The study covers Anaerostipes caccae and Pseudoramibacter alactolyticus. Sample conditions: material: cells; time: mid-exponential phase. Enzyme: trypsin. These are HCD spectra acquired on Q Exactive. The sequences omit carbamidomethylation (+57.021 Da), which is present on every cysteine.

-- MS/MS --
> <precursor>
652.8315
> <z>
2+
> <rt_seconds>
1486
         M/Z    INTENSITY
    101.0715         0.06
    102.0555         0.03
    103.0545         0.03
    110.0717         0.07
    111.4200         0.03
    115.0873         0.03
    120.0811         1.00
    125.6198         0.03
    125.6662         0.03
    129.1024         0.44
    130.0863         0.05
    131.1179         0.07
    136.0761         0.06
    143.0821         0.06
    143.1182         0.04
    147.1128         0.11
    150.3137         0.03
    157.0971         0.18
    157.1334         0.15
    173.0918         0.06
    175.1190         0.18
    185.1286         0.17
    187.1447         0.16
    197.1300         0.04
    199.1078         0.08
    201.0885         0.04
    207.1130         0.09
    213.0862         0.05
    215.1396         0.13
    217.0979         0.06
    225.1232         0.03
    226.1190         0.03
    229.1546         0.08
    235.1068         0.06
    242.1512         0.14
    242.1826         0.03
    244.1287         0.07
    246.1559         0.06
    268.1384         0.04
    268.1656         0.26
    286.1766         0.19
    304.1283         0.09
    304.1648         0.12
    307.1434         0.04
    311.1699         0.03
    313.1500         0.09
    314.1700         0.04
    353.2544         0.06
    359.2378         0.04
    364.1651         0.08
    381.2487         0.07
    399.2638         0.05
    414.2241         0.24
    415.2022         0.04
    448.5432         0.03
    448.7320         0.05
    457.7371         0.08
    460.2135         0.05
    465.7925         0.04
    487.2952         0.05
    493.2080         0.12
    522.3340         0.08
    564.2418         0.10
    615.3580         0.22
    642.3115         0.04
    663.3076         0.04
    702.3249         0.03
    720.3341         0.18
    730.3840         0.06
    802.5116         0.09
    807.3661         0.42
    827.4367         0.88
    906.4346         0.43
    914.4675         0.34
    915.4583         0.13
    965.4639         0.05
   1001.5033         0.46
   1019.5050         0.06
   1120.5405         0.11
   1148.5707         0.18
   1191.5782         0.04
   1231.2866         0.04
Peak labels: 175.1190: y1 +R | 246.1559: y2 +A | 359.2378: y3 +L | 487.2952: y4 +Q | 615.3580: y5 +Q | 730.3840: y6 +D | 827.4367: y7 +P | 414.2241: y7²⁺ | 914.4675: y8 +S | 457.7371: y8²⁺ | 1001.5033: y9 +S | 1148.5707: y10 +F | 157.0971: b2 +GV | 304.1648: b3 +F | 448.7320: y8-H2O²⁺ | 460.2135: b5-H2O | 129.1024: a2 | 207.1130: int(FS-CO) | 213.0862: int(PD) | 217.0979: int(FS-H2O) | 235.1068: int(FS) | 242.1512: int(QL) | 101.0715: Imm-Q | 120.0811: Imm-F
Proposed sequence: GVFSSPDQQLAR
Assignment confidence: 0.90
Not ruled out: none found
Chemical formula: C56H89N17O19; Theoretical neutral mass: 1303.6521 Da; Error: -2.8 ppm; Intensity explained: 51%; Bonds covered: 10 of 11; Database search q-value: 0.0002; From protein: Peptidase M16 inactive domain protein (ANACAC_02690, B0MGH7); Protein positions: 163-174; Neutral mass: 1303.648 Da; Residues whose order the peaks leave open: G1-V2
Further peaks fit a co-eluting peptide: IATIVSGVAEGCK [z=2] - 147.1128: y1 | 185.1286: b2 | 286.1766: b3 | 307.1434: y2 | 364.1651: y3 | 493.2080: y4 | 564.2418: y5 | 720.3341: y7 | 807.3661: y8 | 906.4346: y9